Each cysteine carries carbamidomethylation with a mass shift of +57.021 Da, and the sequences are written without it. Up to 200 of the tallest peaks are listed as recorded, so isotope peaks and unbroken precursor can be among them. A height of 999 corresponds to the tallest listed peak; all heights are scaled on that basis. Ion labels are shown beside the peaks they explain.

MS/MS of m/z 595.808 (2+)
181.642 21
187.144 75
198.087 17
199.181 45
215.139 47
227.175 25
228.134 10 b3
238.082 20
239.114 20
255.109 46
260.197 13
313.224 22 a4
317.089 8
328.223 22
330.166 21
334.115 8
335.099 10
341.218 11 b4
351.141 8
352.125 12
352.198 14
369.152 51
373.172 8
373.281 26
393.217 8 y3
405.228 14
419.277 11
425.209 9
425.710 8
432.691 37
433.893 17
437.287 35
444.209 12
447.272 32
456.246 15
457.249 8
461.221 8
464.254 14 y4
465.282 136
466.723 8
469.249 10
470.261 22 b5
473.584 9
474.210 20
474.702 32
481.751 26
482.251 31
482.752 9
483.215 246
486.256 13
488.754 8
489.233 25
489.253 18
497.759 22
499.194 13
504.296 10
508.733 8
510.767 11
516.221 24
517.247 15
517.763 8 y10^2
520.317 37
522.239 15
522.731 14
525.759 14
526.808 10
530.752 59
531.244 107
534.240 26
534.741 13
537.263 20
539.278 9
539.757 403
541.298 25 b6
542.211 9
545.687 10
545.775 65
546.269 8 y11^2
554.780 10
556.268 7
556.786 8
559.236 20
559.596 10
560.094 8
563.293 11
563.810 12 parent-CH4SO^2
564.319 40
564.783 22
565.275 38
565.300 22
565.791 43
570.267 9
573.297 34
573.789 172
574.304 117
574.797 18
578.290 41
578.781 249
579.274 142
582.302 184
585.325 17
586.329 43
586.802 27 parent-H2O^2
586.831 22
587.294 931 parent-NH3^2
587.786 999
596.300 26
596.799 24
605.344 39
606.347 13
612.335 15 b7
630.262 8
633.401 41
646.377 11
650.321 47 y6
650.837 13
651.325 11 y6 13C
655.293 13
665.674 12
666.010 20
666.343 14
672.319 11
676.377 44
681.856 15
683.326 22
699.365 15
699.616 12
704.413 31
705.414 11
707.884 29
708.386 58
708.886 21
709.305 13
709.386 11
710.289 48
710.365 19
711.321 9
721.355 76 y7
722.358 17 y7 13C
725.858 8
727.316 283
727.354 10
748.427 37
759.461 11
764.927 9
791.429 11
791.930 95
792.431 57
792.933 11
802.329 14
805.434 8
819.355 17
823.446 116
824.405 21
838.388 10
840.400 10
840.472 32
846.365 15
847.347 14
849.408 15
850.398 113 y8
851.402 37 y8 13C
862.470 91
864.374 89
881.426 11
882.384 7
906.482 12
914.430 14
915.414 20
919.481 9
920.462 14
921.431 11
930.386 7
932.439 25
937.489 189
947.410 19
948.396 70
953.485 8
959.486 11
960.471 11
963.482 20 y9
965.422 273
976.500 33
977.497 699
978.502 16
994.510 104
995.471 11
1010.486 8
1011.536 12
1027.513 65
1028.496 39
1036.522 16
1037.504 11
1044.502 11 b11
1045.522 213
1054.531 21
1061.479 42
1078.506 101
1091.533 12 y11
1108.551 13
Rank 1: VGAIEAADAM(ox)VK (prob. 60%)
Measured neutral mass: 1189.601 Da

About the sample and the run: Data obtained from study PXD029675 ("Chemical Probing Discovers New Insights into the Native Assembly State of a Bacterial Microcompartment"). Sample species: Salmonella enterica subsp. enterica serovar Typhimurium str. LT2. Conditions of this sample: strain: LT2; treatment: DSSO cross-linker. enzyme=trypsin. Peptides were fragmented with CID and the spectra were recorded on Orbitrap Fusion Lumos.